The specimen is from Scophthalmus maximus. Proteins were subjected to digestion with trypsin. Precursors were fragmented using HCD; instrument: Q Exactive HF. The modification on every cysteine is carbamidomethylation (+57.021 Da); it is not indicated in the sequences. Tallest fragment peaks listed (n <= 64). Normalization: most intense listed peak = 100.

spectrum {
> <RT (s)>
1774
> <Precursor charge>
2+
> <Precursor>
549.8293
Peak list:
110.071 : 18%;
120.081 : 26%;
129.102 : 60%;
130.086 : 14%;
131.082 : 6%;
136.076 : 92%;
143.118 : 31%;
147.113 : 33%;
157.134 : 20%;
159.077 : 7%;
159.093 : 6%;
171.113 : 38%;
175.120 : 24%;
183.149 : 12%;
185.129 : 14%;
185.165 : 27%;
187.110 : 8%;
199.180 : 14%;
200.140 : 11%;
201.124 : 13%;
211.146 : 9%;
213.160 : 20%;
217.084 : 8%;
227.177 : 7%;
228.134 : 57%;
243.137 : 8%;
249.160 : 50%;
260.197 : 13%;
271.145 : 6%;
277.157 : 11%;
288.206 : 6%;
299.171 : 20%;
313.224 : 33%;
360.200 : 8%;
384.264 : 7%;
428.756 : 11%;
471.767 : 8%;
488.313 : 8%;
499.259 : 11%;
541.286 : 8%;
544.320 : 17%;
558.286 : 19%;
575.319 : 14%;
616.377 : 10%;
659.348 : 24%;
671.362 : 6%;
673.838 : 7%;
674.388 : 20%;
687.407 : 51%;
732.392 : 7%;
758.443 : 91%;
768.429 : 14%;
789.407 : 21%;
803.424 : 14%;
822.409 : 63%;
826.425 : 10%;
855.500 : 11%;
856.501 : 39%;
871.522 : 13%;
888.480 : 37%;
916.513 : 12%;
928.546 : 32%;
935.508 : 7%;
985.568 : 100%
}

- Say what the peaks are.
  985.57: y10, 758.44: y7, 129.10: y1-H2O, 228.13: b3, 687.41: y6, 171.11: b2, 147.11: y1, 928.55: y9, 143.12: a2, 299.17: int(GGLA), 130.09: y1-NH3, 260.20: y2, 871.52: y8, 200.14: a3, 488.31: y4

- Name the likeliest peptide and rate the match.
  IGGLAAQEVIK [very high]

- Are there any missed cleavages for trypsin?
  Zero missed sites.

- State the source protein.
  Ubiquitin-activating enzyme E1 (uba7, A0A2U9BFH2), residues 343 to 353 (not unique: other genes encoding it, 1).